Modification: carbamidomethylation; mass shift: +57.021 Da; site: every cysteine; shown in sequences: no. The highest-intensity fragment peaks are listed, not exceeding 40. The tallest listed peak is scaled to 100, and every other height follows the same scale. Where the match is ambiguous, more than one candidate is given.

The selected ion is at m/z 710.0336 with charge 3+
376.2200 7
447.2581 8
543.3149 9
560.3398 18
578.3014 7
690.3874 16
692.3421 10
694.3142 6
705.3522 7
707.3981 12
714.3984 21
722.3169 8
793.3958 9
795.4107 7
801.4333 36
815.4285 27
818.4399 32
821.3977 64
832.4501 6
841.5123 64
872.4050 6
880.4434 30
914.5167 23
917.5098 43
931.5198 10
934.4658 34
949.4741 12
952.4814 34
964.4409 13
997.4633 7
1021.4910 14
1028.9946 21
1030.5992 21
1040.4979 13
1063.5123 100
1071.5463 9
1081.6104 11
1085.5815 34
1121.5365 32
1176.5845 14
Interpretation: VAAQHANELELMNFLAAASK
Reliability: 99%
Competing matches: nothing close
Mods: none | Theoretical neutral mass: 2127.0783 Da | Mass error: +0.3 ppm | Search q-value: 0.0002
Labelled peaks:
mz,ion
376.2200,y4
447.2581,y5
543.3149,y6-NH3
560.3398,y6
578.3014,b6
690.3874,y7-NH3
692.3421,b7
707.3981,y7
793.3958,a8
821.3977,b8
934.4658,b9
952.4814,y9
1063.5123,b10
1176.5845,b11

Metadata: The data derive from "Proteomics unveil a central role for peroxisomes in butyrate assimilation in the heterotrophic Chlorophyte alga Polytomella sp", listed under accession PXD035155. Sample origin: Polytomella sp. SAG 198.80. Experimental condition: strain: SAG 198.80; material: cells; medium: HAP medium with acetate (1 gC/L); time: exponential growth phase. Peptides were produced with trypsin as the protease. Which instrument? Q Exactive HF.